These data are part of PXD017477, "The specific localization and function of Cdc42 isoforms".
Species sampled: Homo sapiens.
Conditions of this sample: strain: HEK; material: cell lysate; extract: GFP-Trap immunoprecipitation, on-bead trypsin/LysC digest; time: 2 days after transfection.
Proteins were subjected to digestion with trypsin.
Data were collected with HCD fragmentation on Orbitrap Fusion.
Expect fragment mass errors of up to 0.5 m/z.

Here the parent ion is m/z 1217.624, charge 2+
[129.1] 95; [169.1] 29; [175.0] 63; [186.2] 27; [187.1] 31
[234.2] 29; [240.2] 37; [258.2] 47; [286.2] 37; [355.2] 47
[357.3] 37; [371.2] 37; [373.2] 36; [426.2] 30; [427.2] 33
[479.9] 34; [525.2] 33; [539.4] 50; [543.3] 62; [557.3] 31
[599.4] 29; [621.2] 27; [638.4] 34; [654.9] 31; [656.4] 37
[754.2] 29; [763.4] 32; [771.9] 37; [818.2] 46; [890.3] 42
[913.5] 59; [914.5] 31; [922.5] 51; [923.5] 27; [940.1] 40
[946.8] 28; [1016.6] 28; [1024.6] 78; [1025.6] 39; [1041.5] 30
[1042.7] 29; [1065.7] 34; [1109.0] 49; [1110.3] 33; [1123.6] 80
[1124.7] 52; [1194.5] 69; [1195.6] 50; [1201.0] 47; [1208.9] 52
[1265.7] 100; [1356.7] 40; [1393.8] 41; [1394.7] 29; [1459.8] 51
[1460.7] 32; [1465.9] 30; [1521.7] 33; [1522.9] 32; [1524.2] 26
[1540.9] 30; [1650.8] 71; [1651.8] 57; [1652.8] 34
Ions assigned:
y1 +R: 175.0
y9: 1024.6
y10 +V: 1123.6
y11 +A: 1194.5
y12 +A: 1265.7
y13 +Q: 1393.8
y14 +Q: 1521.7
y15 +E: 1650.8
y16^2+ +K: 890.3
y17^2+ +L: 946.8
b2 +GE: 187.1
b3 +V: 286.2
b4 +S: 373.2
b6 +VA: 543.3
b7 +L: 656.4
b9 +KE: 913.5
b10 +Q: 1041.5
b12^2+ +QA: 621.2
b2-18: 169.1
b4-18: 355.2
b6-18: 525.2
b7-18: 638.4
a3: 258.2
precursor-18^2+: 1208.9
b9 13C: 914.5
y9 13C: 1025.6
y10 13C: 1124.7
y11 13C: 1195.6
y13 13C: 1394.7
y14 13C: 1522.9
y15 13C: 1651.8
Interpretation: GEVSVALKEQQAAVTSSIMQAMR (confidence 98%)
Elemental formula: C101H176N30O35S2; Calculated monoisotopic mass: 2433.2356 Da; Matched intensity: 54%; Bonds covered: 13 of 22; Organism: Homo sapiens; Precursor neutral mass: 2433.233 Da; Order taken from the database: G1-E2, V5-A6, T15-M22